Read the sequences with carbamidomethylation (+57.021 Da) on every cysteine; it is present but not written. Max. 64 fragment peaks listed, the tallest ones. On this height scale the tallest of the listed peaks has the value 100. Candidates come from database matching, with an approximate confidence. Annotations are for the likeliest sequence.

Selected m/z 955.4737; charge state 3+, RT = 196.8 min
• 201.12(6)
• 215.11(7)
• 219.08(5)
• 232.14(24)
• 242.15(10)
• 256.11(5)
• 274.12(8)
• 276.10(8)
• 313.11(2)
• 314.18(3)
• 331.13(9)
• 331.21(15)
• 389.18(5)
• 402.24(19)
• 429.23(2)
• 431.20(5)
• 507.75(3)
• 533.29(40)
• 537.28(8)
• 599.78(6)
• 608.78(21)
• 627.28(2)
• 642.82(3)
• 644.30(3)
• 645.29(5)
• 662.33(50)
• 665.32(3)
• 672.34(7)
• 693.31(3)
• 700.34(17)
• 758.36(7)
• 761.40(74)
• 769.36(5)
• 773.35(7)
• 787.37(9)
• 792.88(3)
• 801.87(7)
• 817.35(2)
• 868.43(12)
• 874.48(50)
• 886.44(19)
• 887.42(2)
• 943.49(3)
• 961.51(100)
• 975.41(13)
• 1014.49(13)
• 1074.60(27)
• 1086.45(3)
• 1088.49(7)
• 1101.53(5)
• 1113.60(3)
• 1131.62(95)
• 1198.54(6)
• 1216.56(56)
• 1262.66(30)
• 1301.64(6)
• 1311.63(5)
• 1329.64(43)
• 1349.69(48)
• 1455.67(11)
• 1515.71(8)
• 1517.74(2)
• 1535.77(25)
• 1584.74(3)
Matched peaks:
- y2 +GR, 232.14
- y3 +V, 331.21
- y4 +A, 402.24
- y5 +M, 533.29
- y6 +E, 662.33
- y7 +V, 761.40
- y8 +L, 874.48
- y9 +S, 961.51
- y10 +L, 1074.60
- y11 +G, 1131.62
- y12 +M, 1262.66
- y13 +S, 1349.69
- y14 +W, 1535.77
- b2 +LQ, 242.15
- b5 +GTH, 537.28
- b6 +Y, 700.34
- b7 +S, 787.37
- b8 +V, 886.44
- b9 +Q, 1014.49
- b9^2+, 507.75
- b10 +S, 1101.53
- b11 +D, 1216.56
- b11^2+, 608.78
- b12 +I, 1329.64
- b12^2+, 665.32
- b13 +W, 1515.71
- b13^2+, 758.36
- b14^2+ +S, 801.87
- y2-NH3, 215.11
- y3-NH3, 314.18
- y6-NH3, 645.29
- y8-NH3^2+, 429.23
- y11-H2O, 1113.60
- b7-H2O, 769.36
- b8-H2O, 868.43
- b11-H2O, 1198.54
- b11-H2O^2+, 599.78
- b12-H2O, 1311.63
- b14-H2O, 1584.74
- b14-H2O^2+, 792.88
- a6, 672.34
- a12, 1301.64
- internal LS, 201.12
- internal SM, 219.08
- internal WS-H2O, 256.11
- internal WS, 274.12
- internal SMG, 276.10
- internal QSD-H2O, 313.11
- internal QSD, 331.13
- internal SMGL, 389.18
- internal VEMA, 431.20
Possible sequences:
#1 LQGTHYSVQSDIWSMGLSLVEMAVGR: near certain, 99%
Modified residues: none | Formula: C125H198N34O39S2 | Share of listed intensity explained: 94% | Bonds covered: 21 of 25 | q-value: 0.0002 | Precursor neutral mass: 2863.399 Da | Residues the ladder does not order: L1-Q2, G3-H5, G25-R26

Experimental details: Species: Felis catus. Sample details: material: brain tissue; health: healthy. The proteins underwent trypsin digestion. The peptide ions were fragmented by HCD; the mass spectrometer was Q Exactive HF.